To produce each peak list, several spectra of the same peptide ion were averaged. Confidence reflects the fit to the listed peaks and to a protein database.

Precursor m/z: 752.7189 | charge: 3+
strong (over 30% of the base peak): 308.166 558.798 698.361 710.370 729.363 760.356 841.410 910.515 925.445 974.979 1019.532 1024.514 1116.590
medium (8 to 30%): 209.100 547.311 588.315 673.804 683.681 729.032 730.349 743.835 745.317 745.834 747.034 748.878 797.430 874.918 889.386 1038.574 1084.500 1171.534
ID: AHVVTHDTGYHQLVSHWLR
Match probability: 99%
Next best: -
Share of listed intensity explained: 58%
Explained peaks: 698.361 y5 | 797.430 y6 | 910.515 y7 | 1038.574 y8 | 588.315 y9++ | 748.878 y12++ | 874.918 y14++ | 925.445 y15++ | 974.979 y16++ | 1024.514 y17++ | 729.032 y18+++ | 209.100 b2 | 308.166 b3 | 760.356 b7 | 673.804 b12++ | 730.349 b13++ | 747.034 parent-NH3+++ | 729.363 y18+++ iso1

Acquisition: Derived from Zea mays. Method used for fragmentation: CID.